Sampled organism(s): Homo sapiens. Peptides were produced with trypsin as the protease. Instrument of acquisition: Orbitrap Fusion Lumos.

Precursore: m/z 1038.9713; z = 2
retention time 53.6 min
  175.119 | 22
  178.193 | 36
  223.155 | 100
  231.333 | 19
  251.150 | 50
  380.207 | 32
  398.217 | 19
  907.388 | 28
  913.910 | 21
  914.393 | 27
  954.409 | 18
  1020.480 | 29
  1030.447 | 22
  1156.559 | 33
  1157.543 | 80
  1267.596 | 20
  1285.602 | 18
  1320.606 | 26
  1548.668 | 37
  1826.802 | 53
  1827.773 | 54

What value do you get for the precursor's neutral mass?
That works out to 2075.928 Da: (m/z − 1.00728) × 2.

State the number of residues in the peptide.
16 amino acid residues.

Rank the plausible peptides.
  HIFMNNYHLC(+57.02)NEISER, 99%

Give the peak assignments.
175.119 y1 | 223.155 a2 | 251.150 b2 | 380.207 b3-H2O | 398.217 b3 | 907.388 y7 | 913.910 y14^2 | 1020.480 y8 | 1030.447 p-NH3^2 | 1157.543 y9 | 1320.606 y10 | 1548.668 y12 | 1826.802 y14

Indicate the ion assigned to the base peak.
m/z 223.155 corresponds to a2, i.e. the first 2 residues (HI), charge 1+, minus CO.

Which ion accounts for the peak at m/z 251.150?
Identity of m/z 251.150: b2 - the first 2 residues (HI), charge 1+.

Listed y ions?
y1, y7, y8, y9, y10, y12 and y14.